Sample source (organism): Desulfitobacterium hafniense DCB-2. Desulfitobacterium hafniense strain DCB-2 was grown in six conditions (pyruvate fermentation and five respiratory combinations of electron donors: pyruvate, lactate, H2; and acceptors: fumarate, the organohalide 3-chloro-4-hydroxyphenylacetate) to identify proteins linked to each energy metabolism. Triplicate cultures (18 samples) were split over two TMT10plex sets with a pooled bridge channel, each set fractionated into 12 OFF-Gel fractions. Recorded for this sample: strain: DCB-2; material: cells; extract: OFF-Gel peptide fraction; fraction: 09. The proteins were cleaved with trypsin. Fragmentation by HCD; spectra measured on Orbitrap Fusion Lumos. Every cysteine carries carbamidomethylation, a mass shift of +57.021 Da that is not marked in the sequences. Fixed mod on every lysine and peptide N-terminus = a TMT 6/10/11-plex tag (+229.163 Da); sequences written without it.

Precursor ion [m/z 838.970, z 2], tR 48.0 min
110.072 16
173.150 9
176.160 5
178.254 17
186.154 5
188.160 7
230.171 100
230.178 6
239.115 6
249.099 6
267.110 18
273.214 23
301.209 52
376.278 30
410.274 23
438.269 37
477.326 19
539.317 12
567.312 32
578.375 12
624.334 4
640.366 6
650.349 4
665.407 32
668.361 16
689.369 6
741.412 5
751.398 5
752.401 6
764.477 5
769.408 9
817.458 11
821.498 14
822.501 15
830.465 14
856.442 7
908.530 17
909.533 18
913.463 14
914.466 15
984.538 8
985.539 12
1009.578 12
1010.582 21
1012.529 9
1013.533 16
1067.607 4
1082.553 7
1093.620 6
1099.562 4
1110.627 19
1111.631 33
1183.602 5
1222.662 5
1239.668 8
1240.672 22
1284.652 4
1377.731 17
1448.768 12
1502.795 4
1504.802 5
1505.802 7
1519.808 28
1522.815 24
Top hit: AHETTSGVSTTK - 99%
Modified residues: only the fixed ones; Molecular formula: C65[13C]8H123N17[15N]2O25; Intensity explained: 66%; Protein: Putative cell wall binding repeat 2-containing protein (Dhaf_4483, B8FWI6); Taxon: Desulfitobacterium hafniense; Observed mass: 1675.925 Da; Residues the ladder does not order: none
Fragment assignments:
110.072 16 imm. H
173.150 9 ?
176.160 5 ?
178.254 17 ?
186.154 5 ?
188.160 7 ?
230.171 100 intact tag
230.178 6 ?
239.115 6 HE-28 internal
249.099 6 HE-18 internal
267.110 18 HE internal
273.214 23 a1
301.209 52 b1
376.278 30 y1
410.274 23 a2
438.269 37 b2
477.326 19 y2
539.317 12 a3
567.312 32 b3
578.375 12 y3
624.334 4 ?
640.366 6 a4
650.349 4 b4-18
665.407 32 y4
668.361 16 b4
689.369 6 ?
741.412 5 a5
751.398 5 b5-18
752.401 6 ?
764.477 5 y5
769.408 9 b5
817.458 11 ?
821.498 14 y6
822.501 15 y6 iso1
830.465 14 ?
856.442 7 b6
908.530 17 y7
909.533 18 y7 iso1
913.463 14 b7
914.466 15 b7 iso1
984.538 8 a8
985.539 12 ?
1009.578 12 y8
1010.582 21 ?
1012.529 9 b8
1013.533 16 ?
1067.607 4 ?
1082.553 7 ?
1093.620 6 ?
1099.562 4 b9
1110.627 19 y9
1111.631 33 ?
1183.602 5 ?
1222.662 5 ?
1239.668 8 y10
1240.672 22 ?
1284.652 4 ?
1377.731 17 ?
1448.768 12 ?
1502.795 4 ?
1504.802 5 ?
1505.802 7 ?
1519.808 28 ?
1522.815 24 ?